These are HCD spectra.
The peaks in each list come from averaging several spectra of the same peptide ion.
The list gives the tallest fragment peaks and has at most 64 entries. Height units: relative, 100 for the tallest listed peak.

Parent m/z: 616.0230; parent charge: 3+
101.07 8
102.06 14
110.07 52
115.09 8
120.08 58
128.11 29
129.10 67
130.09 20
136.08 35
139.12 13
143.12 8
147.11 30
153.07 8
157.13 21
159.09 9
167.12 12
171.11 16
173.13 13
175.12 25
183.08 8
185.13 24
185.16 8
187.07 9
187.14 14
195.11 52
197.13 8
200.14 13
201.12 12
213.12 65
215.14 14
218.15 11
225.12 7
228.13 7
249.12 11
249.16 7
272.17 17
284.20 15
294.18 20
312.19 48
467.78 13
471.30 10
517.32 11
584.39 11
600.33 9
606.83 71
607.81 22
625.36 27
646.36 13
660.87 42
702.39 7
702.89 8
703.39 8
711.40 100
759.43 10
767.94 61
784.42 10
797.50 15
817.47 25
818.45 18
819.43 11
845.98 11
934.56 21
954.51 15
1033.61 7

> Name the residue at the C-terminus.
Arginine, i.e. R.

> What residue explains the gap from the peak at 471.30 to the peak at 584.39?
The peaks are 113.09 apart, matching leucine or isoleucine (L/I) with residue mass 113.08.

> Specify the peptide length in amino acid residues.
It has 17 residues.

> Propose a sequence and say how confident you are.
(ac)-LGVITASEVHNVIAKPR
Reliability: high
Alternatives: none in contention

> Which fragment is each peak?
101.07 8 none
102.06 14 imm(E)
110.07 52 imm(H)
115.09 8 none
120.08 58 none
128.11 29 a1
129.10 67 none
130.09 20 none
136.08 35 none
139.12 13 none
143.12 8 none
147.11 30 none
153.07 8 none
157.13 21 none
159.09 9 none
167.12 12 none
171.11 16 none
173.13 13 none
175.12 25 y1
183.08 8 none
185.13 24 a2
185.16 8 none
187.07 9 none
187.14 14 int IT-CO
195.11 52 b2-H2O
197.13 8 int IT-H2O
200.14 13 int AK
201.12 12 none
213.12 65 b2
215.14 14 int IT
218.15 11 none
225.12 7 none
228.13 7 none
249.12 11 none
249.16 7 none
272.17 17 y2
284.20 15 a3
294.18 20 b3-H2O
312.19 48 b3
467.78 13 y8²⁺
471.30 10 y4
517.32 11 y9²⁺
584.39 11 y5
600.33 9 none
606.83 71 none
607.81 22 none
625.36 27 y11²⁺
646.36 13 none
660.87 42 y12²⁺
702.39 7 y13-H2O²⁺
702.89 8 y13-NH3²⁺
703.39 8 y13-NH3²⁺ M+1
711.40 100 y13²⁺
759.43 10 none
767.94 61 y14²⁺
784.42 10 none
797.50 15 y7
817.47 25 y15²⁺
818.45 18 none
819.43 11 none
845.98 11 y16²⁺
934.56 21 y8
954.51 15 none
1033.61 7 none